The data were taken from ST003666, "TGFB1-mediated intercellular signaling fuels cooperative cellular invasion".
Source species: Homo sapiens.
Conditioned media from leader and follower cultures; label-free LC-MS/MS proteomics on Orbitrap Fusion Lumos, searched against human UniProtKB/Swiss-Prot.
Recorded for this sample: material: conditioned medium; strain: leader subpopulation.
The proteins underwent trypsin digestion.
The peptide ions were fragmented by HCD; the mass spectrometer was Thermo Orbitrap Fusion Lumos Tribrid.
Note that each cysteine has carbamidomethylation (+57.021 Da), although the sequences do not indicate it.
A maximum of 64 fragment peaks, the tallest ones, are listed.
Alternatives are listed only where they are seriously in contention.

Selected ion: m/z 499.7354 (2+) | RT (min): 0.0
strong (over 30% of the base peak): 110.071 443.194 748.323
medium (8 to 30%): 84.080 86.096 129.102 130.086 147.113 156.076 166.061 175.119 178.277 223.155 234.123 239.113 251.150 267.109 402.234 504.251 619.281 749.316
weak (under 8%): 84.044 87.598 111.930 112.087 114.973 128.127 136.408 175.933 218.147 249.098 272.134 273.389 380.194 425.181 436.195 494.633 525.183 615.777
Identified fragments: 84.04 E-18 immonium; 86.10 L/I immonium; 110.07 H immonium; 112.09 R-17 immonium; 175.12 y(1); 223.16 a(2); 239.11 int(HE-28); 249.10 int(HE-18); 251.15 b(2); 267.11 int(HE); 272.13 y(2)-17; 380.19 b(3); 443.19 y(7)(2+); 504.25 y(4); 619.28 y(5); 748.32 y(6)
Peptide call: IHEDSQNR
Confidence: near certain
Alternative assignments: -
PTMs: none
Molecular formula: C39H63N15O16
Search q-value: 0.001
Taxon: Homo sapiens